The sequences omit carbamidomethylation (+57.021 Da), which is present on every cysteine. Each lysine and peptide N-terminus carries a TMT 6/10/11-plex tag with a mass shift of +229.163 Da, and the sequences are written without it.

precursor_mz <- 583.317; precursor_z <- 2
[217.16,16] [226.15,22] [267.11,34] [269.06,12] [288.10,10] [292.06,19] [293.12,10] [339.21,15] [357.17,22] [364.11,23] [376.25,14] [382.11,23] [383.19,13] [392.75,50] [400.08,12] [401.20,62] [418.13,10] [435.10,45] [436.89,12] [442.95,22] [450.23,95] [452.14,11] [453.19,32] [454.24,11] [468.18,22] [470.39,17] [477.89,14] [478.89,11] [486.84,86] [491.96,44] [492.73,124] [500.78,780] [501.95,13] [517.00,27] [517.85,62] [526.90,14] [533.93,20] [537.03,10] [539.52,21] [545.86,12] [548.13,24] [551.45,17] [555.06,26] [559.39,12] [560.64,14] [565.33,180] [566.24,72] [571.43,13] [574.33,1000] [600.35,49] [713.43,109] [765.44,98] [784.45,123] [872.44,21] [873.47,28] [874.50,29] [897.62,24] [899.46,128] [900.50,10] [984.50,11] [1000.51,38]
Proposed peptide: GAEILADTF
Certainty: very strong
PTMs: only the fixed ones | Monoisotopic mass: 1164.6229 Da | Matched intensity: 42% | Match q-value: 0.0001 | Measured neutral mass: 1164.619 Da | Cleavage: one end was not made by the enzyme | Order not fixed by the main ion series: G1-I4
Marked peaks: 574.33 prec-H2O^2; 899.46 b7; 784.45 b6; 713.43 b5; 600.35 b4; 435.10 y4-H2O; 1000.51 b8; 267.11 y2; 453.19 y4; 364.11 y3-H2O; 382.11 y3; 454.24 y4 M+1; 900.50 b7 M+1

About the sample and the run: This one is from Rattus norvegicus. The sample: strain: Han Wistar (RjHan:WI); time: 12 weeks on diet; diet: CDAA and CSAA animals mixed in one TMT plex. Cleaved with trypsin. How were the spectra acquired? On Orbitrap Fusion Lumos, using CID. The fragment scans are low resolution (about ±0.5 m/z).